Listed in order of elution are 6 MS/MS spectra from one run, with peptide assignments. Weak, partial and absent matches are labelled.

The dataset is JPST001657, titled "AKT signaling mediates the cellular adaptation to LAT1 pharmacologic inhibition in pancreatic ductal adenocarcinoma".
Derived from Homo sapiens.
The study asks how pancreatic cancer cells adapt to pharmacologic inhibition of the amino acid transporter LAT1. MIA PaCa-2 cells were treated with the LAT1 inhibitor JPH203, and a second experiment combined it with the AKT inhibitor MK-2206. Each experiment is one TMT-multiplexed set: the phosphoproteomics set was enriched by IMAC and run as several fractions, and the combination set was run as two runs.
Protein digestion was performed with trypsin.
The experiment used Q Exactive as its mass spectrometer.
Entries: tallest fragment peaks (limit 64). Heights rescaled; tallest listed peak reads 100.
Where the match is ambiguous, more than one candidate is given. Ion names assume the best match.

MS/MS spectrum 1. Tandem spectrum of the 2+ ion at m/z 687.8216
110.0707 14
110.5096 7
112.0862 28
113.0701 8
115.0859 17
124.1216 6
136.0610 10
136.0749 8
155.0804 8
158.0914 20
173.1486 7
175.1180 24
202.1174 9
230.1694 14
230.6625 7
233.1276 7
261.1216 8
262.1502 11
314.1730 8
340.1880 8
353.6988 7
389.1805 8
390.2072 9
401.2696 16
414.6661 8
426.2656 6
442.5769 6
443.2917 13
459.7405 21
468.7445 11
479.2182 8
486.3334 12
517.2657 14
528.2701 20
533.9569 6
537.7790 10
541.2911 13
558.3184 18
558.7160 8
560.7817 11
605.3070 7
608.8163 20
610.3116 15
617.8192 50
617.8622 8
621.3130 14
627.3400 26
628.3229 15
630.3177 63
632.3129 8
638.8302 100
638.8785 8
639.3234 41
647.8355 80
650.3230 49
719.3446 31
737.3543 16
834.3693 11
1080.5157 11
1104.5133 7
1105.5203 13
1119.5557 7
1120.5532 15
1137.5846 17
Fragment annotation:
m/z 638.8302: p-H3PO4++
m/z 650.3230: y5
m/z 719.3446: y6-H3PO4
m/z 112.0862: imm. R-NH3
m/z 627.3400: b4-H3PO4
m/z 175.1180: y1
m/z 158.0914: y1-NH3
m/z 558.3184: b3
m/z 230.1694: tag ion
m/z 541.2911: b3-NH3
m/z 443.2917: b2
m/z 262.1502: y2
m/z 834.3693: y7-H3PO4
m/z 390.2072: y3
m/z 314.1730: b4-H3PO4++
m/z 632.3129: y5-H2O
m/z 389.1805: internal-PYQ
m/z 136.0749: imm. Y
m/z 426.2656: b2-NH3
Sequence: (+229.16)-GRDS(+79.97)PYQSR
Match confidence: 0.99
Other candidates: none
Error: -0.4 ppm
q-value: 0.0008
Source protein: Serine/arginine-rich splicing factor 9 (SRSF9, Q13242)

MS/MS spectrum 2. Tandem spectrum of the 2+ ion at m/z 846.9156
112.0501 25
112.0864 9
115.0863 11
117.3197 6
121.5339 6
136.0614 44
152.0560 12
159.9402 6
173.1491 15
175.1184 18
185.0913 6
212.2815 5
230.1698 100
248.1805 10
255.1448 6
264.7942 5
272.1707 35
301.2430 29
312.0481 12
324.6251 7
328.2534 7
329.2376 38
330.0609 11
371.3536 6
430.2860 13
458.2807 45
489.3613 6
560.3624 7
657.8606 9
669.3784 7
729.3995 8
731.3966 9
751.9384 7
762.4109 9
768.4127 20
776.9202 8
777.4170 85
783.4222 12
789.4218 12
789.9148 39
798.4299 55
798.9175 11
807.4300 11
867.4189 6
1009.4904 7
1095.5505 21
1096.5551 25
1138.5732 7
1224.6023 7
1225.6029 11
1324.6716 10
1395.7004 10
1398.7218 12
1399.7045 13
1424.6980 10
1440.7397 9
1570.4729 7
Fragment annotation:
m/z 230.1698: tag ion
m/z 458.2807: b2
m/z 329.2376: b1
m/z 272.1707: y2
m/z 301.2430: a1
m/z 175.1184: y1
m/z 430.2860: a2
m/z 112.0864: imm. R-NH3
m/z 729.3995: b5
m/z 669.3784: y6
m/z 255.1448: y2-NH3
Sequence: (+229.16)-VEPSSQS(+79.97)PGRSPR
Match confidence: 0.60
Other candidates: (+229.16)-VEPSSQSPGRS(+79.97)PR 0.35
Source protein: ELKS/Rab6-interacting/CAST family member 1 (ERC1, Q8IUD2)

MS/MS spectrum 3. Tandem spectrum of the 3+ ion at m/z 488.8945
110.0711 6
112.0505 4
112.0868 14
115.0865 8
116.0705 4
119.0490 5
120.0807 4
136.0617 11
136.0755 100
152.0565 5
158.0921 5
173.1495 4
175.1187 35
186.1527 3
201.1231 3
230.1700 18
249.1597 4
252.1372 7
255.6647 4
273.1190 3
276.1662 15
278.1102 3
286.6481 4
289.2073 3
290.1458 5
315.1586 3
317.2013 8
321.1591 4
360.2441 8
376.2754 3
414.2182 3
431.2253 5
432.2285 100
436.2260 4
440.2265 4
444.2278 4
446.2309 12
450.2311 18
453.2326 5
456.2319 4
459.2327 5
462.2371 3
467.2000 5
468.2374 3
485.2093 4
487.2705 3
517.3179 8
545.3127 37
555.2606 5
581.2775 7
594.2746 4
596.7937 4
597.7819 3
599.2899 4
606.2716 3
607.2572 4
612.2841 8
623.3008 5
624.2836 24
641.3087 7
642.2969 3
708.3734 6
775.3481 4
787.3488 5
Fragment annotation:
m/z 136.0755: imm. Y
m/z 432.2285: b2
m/z 545.3127: b3
m/z 175.1187: y1
m/z 230.1700: tag ion
m/z 112.0868: imm. R-NH3
m/z 317.2013: b1
m/z 517.3179: a3
m/z 252.1372: y4++
m/z 708.3734: b4
m/z 290.1458: y2
m/z 158.0921: y1-NH3
m/z 596.7937: b9-H3PO4++
m/z 286.6481: y5-H3PO4++
m/z 456.2319: p-H3PO4+++
m/z 468.2374: y8-H3PO4++
m/z 289.2073: a1
m/z 273.1190: y2-NH3
m/z 414.2182: b2-H2O
Sequence: (+229.16)-SDLYSS(+79.97)GRDR
Match confidence: 0.95
Other candidates: none
Error: +0.5 ppm
Source protein: RNA-binding motif protein, X chromosome (RBMX, P38159)

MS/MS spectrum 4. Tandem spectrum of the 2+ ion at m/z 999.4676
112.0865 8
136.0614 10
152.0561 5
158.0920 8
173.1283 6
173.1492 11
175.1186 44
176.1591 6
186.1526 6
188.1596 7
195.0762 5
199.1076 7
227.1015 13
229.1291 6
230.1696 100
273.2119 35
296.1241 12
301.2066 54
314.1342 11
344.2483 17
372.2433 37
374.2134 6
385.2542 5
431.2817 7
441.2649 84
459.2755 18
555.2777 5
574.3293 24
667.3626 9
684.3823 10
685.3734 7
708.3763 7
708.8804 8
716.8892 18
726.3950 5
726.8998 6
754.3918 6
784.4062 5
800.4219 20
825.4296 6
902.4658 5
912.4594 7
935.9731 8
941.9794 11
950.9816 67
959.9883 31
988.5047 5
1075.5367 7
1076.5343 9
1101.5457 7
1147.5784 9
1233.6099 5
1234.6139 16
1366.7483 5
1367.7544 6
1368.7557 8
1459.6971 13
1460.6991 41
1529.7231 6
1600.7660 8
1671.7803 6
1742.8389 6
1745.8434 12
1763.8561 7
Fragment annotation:
m/z 230.1696: tag ion
m/z 441.2649: b3-H3PO4
m/z 301.2066: b1
m/z 175.1186: y1
m/z 372.2433: b2
m/z 273.2119: a1
m/z 574.3293: y5
m/z 800.4219: y7
m/z 344.2483: a2
m/z 227.1015: internal-PE
m/z 1459.6971: y14
m/z 296.1241: internal-PES-H2O
m/z 314.1342: internal-PES
m/z 1076.5343: y10 isotope
m/z 667.3626: b5-H3PO4
m/z 158.0920: y1-NH3
m/z 112.0865: imm. R-NH3
m/z 912.4594: b8-H3PO4
m/z 1075.5367: y10
m/z 199.1076: internal-TP
m/z 825.4296: b7-H3PO4
m/z 754.3918: b6-H3PO4
m/z 374.2134: y3
m/z 229.1291: y2-NH3
m/z 988.5047: y9
m/z 1233.6099: y12
m/z 555.2777: internal-PESLQ
Sequence: (+229.16)-AAS(+79.97)PESASSTPESLQAR
Match confidence: 0.85
Other candidates: (+229.16)-AASPES(+79.97)ASSTPESLQAR 0.05
Error: -5.0 ppm
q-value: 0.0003
Source protein: Centromere protein T (CENPT, Q96BT3)

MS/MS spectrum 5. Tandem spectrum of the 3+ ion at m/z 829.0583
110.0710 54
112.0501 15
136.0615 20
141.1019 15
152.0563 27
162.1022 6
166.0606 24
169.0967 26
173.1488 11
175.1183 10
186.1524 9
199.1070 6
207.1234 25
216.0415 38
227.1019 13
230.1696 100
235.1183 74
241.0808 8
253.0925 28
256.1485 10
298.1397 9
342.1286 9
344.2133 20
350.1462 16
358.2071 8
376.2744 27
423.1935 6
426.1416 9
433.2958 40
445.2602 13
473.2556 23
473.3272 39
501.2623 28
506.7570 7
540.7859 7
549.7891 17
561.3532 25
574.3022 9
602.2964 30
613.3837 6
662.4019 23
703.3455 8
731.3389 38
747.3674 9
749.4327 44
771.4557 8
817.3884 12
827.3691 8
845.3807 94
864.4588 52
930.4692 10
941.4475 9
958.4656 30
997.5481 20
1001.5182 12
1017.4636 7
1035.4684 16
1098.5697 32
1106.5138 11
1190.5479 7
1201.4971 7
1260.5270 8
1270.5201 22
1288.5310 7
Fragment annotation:
m/z 230.1696: tag ion
m/z 845.3807: b5
m/z 235.1183: internal-PH
m/z 110.0710: imm. H
m/z 864.4588: y6
m/z 749.4327: y5
m/z 433.2958: y2
m/z 731.3389: b4
m/z 216.0415: imm. Y(ph)
m/z 1098.5697: y8
m/z 602.2964: b3
m/z 958.4656: b6
m/z 253.0925: internal-HD
m/z 501.2623: y7++
m/z 376.2744: y1
m/z 207.1234: internal-PH-CO
m/z 561.3532: y3
m/z 662.4019: y4
m/z 473.2556: b2
m/z 1270.5201: b8-H2O
m/z 344.2133: b1
m/z 549.7891: y8++
m/z 350.1462: internal-PHD
m/z 445.2602: a2
m/z 817.3884: a5
m/z 1001.5182: y7
m/z 930.4692: a6
m/z 574.3022: a3
m/z 827.3691: b5-H2O
m/z 703.3455: a4
m/z 1260.5270: a8
m/z 1288.5310: b8
m/z 540.7859: y8-H2O++
m/z 1201.4971: b7
Sequence: (+229.16)-NEEENIY(+79.97)SVPHDSTQGK(+229.16)
Match confidence: 0.75
Other candidates: (+229.16)-NEEENIYS(+79.97)VPHDSTQGK(+229.16) 0.25
Source protein: Rho GTPase-activating protein 35 (ARHGAP35, Q9NRY4)

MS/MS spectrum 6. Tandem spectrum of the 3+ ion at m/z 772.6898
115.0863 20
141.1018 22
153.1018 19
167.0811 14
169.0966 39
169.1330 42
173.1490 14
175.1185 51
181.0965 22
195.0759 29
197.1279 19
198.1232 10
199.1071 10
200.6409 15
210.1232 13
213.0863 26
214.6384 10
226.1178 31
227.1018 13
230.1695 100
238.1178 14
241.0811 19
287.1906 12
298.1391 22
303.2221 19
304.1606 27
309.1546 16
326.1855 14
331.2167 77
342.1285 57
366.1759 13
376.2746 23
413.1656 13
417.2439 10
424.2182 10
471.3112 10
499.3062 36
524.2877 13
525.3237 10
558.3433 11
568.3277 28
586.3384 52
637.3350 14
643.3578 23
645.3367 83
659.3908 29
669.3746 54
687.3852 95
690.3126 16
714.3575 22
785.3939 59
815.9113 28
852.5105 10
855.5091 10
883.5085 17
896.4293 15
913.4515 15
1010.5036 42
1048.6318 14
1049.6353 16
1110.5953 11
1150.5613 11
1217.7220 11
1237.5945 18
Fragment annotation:
m/z 230.1695: tag ion
m/z 687.3852: b5
m/z 645.3367: y5
m/z 331.2167: b1
m/z 785.3939: y7-H3PO4
m/z 669.3746: b5-H2O
m/z 586.3384: b4
m/z 175.1185: y1
m/z 169.1330: internal-PV-CO
m/z 1010.5036: y9-H3PO4
m/z 169.0966: internal-PA
m/z 499.3062: b3
m/z 226.1178: internal-PQ
m/z 659.3908: a5
m/z 568.3277: b4-H2O
m/z 304.1606: y2
m/z 714.3575: y6-H3PO4
m/z 141.1018: internal-PA-CO
m/z 181.0965: internal-TP-H2O
m/z 197.1279: internal-PV
m/z 303.2221: a1
m/z 883.5085: b7
m/z 913.4515: y8-H3PO4
m/z 1110.5953: b10-H3PO4
m/z 558.3433: a4
m/z 198.1232: internal-PQ-CO
m/z 199.1071: internal-TP
m/z 417.2439: y3
m/z 471.3112: a3
m/z 855.5091: a7
Sequence: (+229.16)-TPASTPVSGT(+79.97)PQAS(+79.97)PMIER
Match confidence: 0.65
Other candidates: (+229.16)-TPASTPVS(+79.97)GTPQAS(+79.97)PMIER 0.30
Source protein: BAR/IMD domain-containing adapter protein 2-like 1 (BAIAP2L1, Q9UHR4)